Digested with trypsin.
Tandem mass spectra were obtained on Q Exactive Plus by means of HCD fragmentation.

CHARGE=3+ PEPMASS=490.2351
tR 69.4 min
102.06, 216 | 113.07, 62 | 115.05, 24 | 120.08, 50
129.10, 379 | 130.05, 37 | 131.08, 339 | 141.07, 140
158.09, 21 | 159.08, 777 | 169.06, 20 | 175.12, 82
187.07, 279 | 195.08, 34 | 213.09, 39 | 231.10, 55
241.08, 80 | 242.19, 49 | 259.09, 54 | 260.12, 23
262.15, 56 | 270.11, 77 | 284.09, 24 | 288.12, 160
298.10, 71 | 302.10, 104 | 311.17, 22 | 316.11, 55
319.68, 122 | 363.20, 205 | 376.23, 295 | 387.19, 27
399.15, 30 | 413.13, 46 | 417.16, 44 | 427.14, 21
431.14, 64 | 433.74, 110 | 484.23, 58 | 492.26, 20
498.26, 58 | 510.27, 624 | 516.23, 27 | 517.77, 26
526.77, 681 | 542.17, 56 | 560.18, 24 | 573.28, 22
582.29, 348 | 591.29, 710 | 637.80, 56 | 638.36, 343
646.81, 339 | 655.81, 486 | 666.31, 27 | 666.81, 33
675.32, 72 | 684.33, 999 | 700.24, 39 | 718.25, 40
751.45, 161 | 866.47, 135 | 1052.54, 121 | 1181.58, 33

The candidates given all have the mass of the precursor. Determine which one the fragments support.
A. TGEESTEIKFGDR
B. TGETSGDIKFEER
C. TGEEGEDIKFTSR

The answer is TGEEGEDIKFTSR, option C. b and y ions with a match: 10 for A, 7 for B and 21 for C.

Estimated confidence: high, 99%
Fragment matches: 175.12 -> y1 | 262.15 -> y2 | 363.20 -> y3 | 510.27 -> y4 | 638.36 -> y5 | 319.68 -> y5(2+) | 751.45 -> y6 | 376.23 -> y6(2+) | 866.47 -> y7 | 433.74 -> y7(2+) | 498.26 -> y8(2+) | 1052.54 -> y9 | 526.77 -> y9(2+) | 1181.58 -> y10 | 591.29 -> y10(2+) | 655.81 -> y11(2+) | 684.33 -> y12(2+) | 159.08 -> b2 | 288.12 -> b3 | 417.16 -> b4 | 718.25 -> b7 | 158.09 -> y1-NH3 | 492.26 -> y4-H2O | 311.17 -> y5-NH3(2+) | 517.77 -> y9-H2O(2+) | 582.29 -> y10-H2O(2+) | 646.81 -> y11-H2O(2+) | 675.32 -> y12-H2O(2+) | 141.07 -> b2-H2O | 270.11 -> b3-H2O | 399.15 -> b4-H2O | 700.24 -> b7-H2O | 131.08 -> a2 | 260.12 -> a3 | 484.23 -> prec-H2O(3+) | 169.06 -> internal GE-H2O | 187.07 -> internal GE | 231.10 -> internal EE-CO | 241.08 -> internal EE-H2O | 242.19 -> internal IK | 259.09 -> internal EE | 284.09 -> internal GED-H2O | 298.10 -> internal GEE-H2O | 302.10 -> internal GED | 316.11 -> internal GEE | 431.14 -> internal EGED | 102.06 -> imm E | 120.08 -> imm F